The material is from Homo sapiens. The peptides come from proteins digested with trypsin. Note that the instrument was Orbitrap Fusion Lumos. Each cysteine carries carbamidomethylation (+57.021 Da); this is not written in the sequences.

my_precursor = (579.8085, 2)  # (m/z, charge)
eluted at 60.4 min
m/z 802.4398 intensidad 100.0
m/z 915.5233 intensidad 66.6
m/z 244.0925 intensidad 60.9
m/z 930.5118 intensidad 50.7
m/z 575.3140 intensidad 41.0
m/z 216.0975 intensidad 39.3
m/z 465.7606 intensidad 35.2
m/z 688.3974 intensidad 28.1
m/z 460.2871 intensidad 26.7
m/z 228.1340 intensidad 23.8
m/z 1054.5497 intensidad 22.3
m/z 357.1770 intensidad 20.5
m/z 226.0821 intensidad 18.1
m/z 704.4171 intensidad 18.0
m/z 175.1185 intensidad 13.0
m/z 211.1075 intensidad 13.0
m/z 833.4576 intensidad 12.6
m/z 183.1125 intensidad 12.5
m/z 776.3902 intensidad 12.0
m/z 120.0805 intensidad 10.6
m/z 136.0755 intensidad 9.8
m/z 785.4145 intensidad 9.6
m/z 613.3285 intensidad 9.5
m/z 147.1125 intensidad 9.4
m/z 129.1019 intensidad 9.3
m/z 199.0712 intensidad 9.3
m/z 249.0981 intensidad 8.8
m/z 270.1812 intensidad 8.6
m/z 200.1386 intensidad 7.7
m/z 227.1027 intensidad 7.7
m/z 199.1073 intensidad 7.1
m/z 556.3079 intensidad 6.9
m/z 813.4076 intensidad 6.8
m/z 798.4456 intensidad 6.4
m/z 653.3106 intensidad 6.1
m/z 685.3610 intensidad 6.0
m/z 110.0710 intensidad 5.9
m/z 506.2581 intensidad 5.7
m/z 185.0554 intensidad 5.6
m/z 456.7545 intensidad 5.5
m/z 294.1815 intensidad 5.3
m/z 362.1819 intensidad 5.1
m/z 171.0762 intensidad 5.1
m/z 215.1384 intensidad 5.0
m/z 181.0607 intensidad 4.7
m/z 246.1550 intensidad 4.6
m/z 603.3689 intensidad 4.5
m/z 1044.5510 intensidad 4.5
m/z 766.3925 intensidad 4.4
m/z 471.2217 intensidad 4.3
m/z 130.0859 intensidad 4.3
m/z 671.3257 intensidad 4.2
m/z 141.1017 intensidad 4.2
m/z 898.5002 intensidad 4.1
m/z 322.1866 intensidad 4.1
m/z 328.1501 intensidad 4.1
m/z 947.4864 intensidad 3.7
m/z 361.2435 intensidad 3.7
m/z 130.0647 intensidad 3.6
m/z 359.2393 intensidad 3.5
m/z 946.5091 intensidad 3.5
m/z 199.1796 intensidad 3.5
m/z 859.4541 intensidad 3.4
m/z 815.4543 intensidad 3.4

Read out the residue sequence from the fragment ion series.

The neutral mass is 1157.602 Da for the 2+ precursor at m/z 579.8085.

y ions in order from the C-terminus, measured from water plus a proton (19.018):
y1 175.1185: +156.1007 = R
y2 246.1550: +71.0365 = A
y3 359.2393: +113.0843 = L/I
y4 460.2871: +101.0478 = T
y5 575.3140: +115.0269 = D
y6 688.3974: +113.0834 = L/I
y7 802.4398: +114.0424 = N
y8 915.5233: +113.0835 = L/I
Interval from the last y ion to the full peptide (MH+): 243.09 = perhaps D + Q, or E + N, or G + W (order unknown)

Series: b; read from: N-terminus; start: a proton (1.007):
b2 244.0925: +243.0852 = perhaps D + Q, or E + N, or G + W (order unknown)
b3 357.1770: +113.0845 = L/I
b4 471.2217: +114.0447 = N

These singly charged ions give only part of the sequence: (243.0852 Da)LNLDTLAR. I and L are not distinguished.

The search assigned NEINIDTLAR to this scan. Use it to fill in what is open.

Gap 243.0852 -> NE (243.086)
Calculated mass 1157.604 Da; observed 1157.602 Da.

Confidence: 0.99
Peak identities: 802.4398: y7+, 915.5233: y8+, 244.0925: b2+, 575.3140: y5+, 216.0975: a2+, 688.3974: y6+, 460.2871: y4+, 357.1770: b3+, 226.0821: b2-H2O+, 175.1185: y1+, 785.4145: y7-NH3+, 215.1384: internal-TL, 246.1550: y2+, 471.2217: b4+, 898.5002: y8-NH3+, 359.2393: y3+
Apparently also in the isolation window: INPETLETIK (2+), giving 147.1125: y1+, 228.1340: b2+, 361.2435: y3+, 603.3689: y5+, 704.4171: y6+, 833.4576: y7+, 930.5118: y8+, 1044.5510: y9+